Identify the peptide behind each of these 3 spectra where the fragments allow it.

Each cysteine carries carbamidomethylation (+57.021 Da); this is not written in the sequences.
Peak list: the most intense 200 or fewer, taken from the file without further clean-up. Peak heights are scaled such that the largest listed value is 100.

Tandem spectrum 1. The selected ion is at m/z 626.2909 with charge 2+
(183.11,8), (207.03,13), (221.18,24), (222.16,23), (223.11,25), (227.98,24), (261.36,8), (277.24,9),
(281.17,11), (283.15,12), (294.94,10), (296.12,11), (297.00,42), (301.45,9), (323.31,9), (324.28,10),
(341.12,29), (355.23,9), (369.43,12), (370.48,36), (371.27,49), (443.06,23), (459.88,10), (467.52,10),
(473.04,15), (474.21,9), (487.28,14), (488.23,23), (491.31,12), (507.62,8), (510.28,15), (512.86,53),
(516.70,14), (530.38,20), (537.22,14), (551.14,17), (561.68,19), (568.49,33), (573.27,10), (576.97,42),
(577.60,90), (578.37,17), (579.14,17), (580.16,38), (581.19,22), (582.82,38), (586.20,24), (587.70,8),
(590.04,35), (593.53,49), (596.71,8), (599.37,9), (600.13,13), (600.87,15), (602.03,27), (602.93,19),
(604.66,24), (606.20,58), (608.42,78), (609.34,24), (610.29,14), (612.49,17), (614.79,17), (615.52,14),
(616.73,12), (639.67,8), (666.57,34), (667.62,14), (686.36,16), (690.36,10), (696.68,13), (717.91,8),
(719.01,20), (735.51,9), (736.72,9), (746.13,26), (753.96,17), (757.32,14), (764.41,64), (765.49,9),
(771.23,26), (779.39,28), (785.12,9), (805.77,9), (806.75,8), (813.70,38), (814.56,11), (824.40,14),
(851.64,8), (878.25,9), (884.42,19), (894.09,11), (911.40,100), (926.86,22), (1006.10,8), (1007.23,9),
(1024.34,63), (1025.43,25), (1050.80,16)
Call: INIFSAS[Phospho]YTR
Chance of being right: 0.40
Competing matches: INIFSASYT[Phospho]R, 0.20; INIFS[Phospho]ASYTR, 0.05
Localization is not certain.
Peak annotations (best match):
b2 227.98
b3-H2O 323.31
b3-NH3 324.28
b3 341.12
b4 488.23
y8++ 512.86
parent-H3PO4++ 577.60
y4 606.20
y6 764.41
y6 M+1 765.49
y7 911.40
y8 1024.34
y8 M+1 1025.43

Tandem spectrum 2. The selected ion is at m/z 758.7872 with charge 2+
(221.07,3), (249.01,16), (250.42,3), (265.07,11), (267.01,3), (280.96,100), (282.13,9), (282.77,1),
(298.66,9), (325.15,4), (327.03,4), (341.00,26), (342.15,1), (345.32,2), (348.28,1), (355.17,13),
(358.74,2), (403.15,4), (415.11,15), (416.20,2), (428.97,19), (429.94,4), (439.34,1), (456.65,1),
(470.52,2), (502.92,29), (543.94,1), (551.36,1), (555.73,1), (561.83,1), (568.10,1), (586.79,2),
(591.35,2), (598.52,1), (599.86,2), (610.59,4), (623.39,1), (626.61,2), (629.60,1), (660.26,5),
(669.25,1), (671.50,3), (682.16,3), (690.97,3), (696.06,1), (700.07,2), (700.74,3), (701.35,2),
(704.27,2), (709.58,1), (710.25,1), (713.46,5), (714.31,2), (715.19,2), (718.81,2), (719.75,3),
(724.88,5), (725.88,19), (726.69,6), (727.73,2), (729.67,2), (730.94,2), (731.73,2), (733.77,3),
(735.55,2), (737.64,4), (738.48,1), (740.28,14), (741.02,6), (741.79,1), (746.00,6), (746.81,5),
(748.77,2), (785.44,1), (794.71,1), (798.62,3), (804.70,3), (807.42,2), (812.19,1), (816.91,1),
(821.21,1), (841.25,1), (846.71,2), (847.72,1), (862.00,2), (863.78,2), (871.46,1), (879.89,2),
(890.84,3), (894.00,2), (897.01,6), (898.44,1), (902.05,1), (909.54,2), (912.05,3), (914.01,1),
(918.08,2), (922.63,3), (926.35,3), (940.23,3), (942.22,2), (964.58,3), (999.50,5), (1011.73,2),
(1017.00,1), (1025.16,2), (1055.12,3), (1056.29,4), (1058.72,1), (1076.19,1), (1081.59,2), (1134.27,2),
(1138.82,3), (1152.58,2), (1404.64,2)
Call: unassigned

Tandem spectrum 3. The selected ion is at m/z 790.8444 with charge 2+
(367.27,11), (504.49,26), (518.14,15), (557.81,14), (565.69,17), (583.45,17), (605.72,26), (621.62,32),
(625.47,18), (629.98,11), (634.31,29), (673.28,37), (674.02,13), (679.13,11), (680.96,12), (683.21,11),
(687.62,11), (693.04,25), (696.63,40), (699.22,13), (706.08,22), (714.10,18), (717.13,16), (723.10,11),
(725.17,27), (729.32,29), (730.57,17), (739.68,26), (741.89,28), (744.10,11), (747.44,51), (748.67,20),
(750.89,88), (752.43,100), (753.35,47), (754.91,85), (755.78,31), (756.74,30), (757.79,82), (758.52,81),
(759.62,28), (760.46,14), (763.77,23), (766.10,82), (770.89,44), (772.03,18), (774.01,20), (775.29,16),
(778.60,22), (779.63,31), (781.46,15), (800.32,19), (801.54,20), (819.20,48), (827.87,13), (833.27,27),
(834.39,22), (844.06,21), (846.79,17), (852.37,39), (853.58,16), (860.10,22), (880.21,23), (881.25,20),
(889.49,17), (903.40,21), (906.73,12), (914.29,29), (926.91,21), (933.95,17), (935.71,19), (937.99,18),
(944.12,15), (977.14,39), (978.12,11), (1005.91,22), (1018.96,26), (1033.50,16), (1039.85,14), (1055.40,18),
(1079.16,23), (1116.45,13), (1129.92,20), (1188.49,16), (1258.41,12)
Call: unidentified

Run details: The sample derives from Arabidopsis thaliana. Phosphoproteome analysis of Arabidopsis guard cell protoplasts from wild type and phot1-5 phot2-1 mutant, kept under red light with or without a blue light pulse. The aim is to find which H+-ATPase sites are phosphorylated in response to blue light in a phototropin-dependent way. Guard cell protoplasts, TCA precipitation, urea lysis, reduction/alkylation, Lys-C/trypsin digestion, HAMMOC titania phosphopeptide enrichment, nanoLC C18 (80 min gradient), LTQ-Orbitrap DDA. Proteins were cut into peptides with trypsin. The mass spectrometer used for acquisition was LTQ Orbitrap. Fragment tolerance: 0.5 m/z.